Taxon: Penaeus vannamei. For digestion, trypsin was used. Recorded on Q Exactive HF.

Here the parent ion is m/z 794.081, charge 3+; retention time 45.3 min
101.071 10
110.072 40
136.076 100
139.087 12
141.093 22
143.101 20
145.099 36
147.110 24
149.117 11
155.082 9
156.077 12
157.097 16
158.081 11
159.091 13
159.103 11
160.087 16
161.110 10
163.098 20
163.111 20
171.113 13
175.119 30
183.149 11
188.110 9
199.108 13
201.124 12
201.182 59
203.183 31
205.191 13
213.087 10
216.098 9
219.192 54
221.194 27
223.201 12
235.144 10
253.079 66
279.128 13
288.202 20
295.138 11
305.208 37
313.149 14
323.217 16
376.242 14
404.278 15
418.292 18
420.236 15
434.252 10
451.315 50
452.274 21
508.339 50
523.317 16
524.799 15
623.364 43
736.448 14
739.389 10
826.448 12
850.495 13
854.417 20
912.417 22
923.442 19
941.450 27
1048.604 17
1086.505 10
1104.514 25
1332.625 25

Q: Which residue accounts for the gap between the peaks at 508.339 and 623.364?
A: Observed difference: 115.025. Matching residue: asparagine (N) with deamidation. Residue mass: 115.027.

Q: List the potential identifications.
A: [iTRAQ8plex]-FATDDSYLDPTNLN[Deamidated]GK[iTRAQ8plex]
Assignment confidence: 0.99

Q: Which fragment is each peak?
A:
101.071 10 none
110.072 40 none
136.076 100 Imm-Y
139.087 12 none
141.093 22 none
143.101 20 none
145.099 36 none
147.110 24 none
149.117 11 none
155.082 9 none
156.077 12 none
157.097 16 none
158.081 11 none
159.091 13 none
159.103 11 none
160.087 16 none
161.110 10 none
163.098 20 none
163.111 20 none
171.113 13 none
175.119 30 none
183.149 11 none
188.110 9 none
199.108 13 none
201.124 12 none
201.182 59 none
203.183 31 none
205.191 13 none
213.087 10 none
216.098 9 none
219.192 54 none
221.194 27 none
223.201 12 none
235.144 10 none
253.079 66 none
279.128 13 none
288.202 20 none
295.138 11 int. PTN-H2O
305.208 37 none
313.149 14 int. PTN
323.217 16 none
376.242 14 none
404.278 15 none
418.292 18 none
420.236 15 none
434.252 10 none
451.315 50 y1
452.274 21 none
508.339 50 y2
523.317 16 b2
524.799 15 y7++
623.364 43 y3
736.448 14 y4
739.389 10 b4
826.448 12 none
850.495 13 y5
854.417 20 b5
912.417 22 none
923.442 19 b6-H2O
941.450 27 b6
1048.604 17 none
1086.505 10 b7-H2O
1104.514 25 b7
1332.625 25 b9

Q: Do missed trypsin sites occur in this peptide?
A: Missed sites: 0.

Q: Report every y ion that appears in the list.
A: y1, y2, y3, y4, y5 and y7.